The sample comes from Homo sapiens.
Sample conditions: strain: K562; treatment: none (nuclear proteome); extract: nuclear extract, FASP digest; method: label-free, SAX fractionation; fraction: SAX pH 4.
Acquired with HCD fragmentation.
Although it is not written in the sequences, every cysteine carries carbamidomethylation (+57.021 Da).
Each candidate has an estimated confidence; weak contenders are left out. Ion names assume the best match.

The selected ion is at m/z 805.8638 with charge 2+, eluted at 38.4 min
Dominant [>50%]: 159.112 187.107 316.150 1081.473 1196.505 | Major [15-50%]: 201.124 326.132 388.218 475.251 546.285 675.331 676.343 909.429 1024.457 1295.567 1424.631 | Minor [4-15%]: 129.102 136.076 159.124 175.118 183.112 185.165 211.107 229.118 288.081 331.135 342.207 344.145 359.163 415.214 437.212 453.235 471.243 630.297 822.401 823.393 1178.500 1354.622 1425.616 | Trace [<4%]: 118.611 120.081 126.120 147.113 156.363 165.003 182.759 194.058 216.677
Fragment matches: y1 +K (147.11), y4 +GPS (388.22), y5 +S (475.25), y6 +A (546.29), y7 +E (675.33), y8 +F (822.40), y9 +S (909.43), y10 +N[Deamidated] (1024.46), y11 +G (1081.47), y12 +D (1196.51), y13 +V (1295.57), y14 +E (1424.63), b2 +SV (187.11), b3 +E (316.15), b4 +V (415.21), y1-H2O (129.10), y12-H2O (1178.50), a2 (159.11), internal VE-CO (201.12), internal VE-H2O (211.11), internal VE (229.12), internal DGN[Deamidated] (288.08), internal EVD-H2O (326.13), internal EVD (344.15), imm. F (120.08)
Rank 1: SVEVDGN[Deamidated]SFEASGPSK
Estimated confidence: 99%
Other contenders: nothing close
Theoretical neutral mass: 1609.7108 Da
Error: +1.4 ppm
Intensity explained: 85%
Organism: Homo sapiens
Stretches of unproven order: S1-V2, G13-S15